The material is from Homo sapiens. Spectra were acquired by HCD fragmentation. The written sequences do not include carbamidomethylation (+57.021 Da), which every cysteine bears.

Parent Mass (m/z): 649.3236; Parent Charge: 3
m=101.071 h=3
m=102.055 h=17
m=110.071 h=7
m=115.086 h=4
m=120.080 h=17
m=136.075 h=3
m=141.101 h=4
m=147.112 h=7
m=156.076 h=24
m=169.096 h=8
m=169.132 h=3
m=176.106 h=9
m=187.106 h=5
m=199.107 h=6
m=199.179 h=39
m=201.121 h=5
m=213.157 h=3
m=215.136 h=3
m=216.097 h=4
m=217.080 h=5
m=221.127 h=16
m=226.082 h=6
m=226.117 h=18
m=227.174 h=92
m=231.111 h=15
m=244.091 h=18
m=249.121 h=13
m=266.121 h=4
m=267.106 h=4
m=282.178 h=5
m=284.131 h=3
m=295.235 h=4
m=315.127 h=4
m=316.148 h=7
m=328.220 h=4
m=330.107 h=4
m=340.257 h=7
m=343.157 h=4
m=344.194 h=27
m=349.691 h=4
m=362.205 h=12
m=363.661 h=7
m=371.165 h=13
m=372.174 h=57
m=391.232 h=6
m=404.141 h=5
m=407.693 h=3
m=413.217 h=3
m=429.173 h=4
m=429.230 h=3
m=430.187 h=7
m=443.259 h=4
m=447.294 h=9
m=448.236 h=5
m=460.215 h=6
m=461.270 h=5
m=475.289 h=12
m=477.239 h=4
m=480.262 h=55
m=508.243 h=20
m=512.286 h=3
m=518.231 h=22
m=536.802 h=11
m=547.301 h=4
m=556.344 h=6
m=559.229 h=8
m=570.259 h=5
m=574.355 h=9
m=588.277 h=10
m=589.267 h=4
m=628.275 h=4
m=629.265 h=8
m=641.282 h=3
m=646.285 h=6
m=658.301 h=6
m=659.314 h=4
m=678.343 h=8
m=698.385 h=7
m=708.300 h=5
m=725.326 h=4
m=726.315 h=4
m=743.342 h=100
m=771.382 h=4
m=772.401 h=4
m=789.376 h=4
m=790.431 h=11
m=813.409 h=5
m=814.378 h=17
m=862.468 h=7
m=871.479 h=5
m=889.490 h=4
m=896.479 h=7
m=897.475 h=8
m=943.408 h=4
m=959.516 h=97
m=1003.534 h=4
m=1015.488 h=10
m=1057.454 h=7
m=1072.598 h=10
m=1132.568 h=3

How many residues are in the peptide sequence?
Residue count: 17.

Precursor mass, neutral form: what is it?
It is 1944.949 Da, since (m/z − 1.00728) × 3 gives that value.

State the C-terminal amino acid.
That is histidine (H).

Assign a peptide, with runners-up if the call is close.
FTLIVTDVNEAPQFSQH (99%)

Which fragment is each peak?
ion	m/z
y1	156.076
y2	284.131
y3	371.165
y4	518.231
y5	646.285
y6	743.342
y6²⁺	372.174
y7	814.378
y7²⁺	407.693
y8	943.408
y9	1057.454
b2	249.121
b3	362.205
b4	475.289
b5	574.355
b7	790.431
b8	889.490
b9	1003.534
b10	1132.568
y2-H2O	266.121
y2-NH3	267.106
y5-H2O	628.275
y5-NH3	629.265
y6-H2O	725.326
y6-NH3	726.315
y6-NH3²⁺	363.661
y10-NH3²⁺	570.259
b2-H2O	231.111
b3-H2O	344.194
b5-H2O	556.344
b8-H2O	871.479
a2	221.127
a4	447.294
int NEA	315.127
int VTD	316.148
int TLI	328.220
int VNE	343.157
int IVTD	429.230
int TDVN	430.187
int PQFS	460.215
int PQFSQ	588.277
immonium Q	101.071
immonium E	102.055
immonium H	110.071
immonium F	120.080
Further peaks fit a co-eluting peptide: ILIPALMVTAEK [z=2] - y1 147.112, b2 227.174, b3 340.257, y4 448.236, y5 547.301, y6 678.343, y8 862.468, y9 959.516, y10 1072.598